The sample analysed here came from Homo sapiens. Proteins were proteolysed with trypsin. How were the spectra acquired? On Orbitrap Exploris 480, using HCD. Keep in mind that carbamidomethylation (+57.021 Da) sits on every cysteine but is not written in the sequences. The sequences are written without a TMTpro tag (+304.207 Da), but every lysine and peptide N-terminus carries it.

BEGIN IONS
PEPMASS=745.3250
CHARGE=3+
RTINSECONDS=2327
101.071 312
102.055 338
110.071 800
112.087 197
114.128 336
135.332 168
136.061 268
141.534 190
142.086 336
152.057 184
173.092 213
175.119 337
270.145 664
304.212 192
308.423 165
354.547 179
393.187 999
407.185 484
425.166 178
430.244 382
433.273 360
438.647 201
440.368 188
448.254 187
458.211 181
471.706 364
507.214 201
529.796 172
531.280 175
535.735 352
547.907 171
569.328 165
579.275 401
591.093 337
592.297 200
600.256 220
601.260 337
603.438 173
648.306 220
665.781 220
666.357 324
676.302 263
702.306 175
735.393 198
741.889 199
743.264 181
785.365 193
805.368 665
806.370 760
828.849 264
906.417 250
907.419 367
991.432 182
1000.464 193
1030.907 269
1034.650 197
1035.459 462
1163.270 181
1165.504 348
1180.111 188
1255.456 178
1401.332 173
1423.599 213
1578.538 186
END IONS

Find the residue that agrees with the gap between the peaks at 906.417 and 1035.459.
Subtraction gives 129.042, which matches the residue mass of glutamate (E) (129.043).

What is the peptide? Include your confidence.
QY[+79.9663]HEQEETPEMMAAR - 0.99

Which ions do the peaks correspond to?
175.119	y1+
579.275	y5+
805.368	y7+
906.417	y8+
1035.459	y9+
433.273	b1+
676.302	b2+
407.185	b3++
471.706	b4++
535.735	b5++
600.256	b6++
702.306	y12-H2O++
648.306	a2+
785.365	a3+
101.071	imm(Q)
102.055	imm(E)
110.071	imm(H)
112.087	imm(R-NH3)

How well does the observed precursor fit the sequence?
Referenced to the computed m/z of 745.3241, the error is +1.2 ppm.

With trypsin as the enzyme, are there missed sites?
The peptide contains none.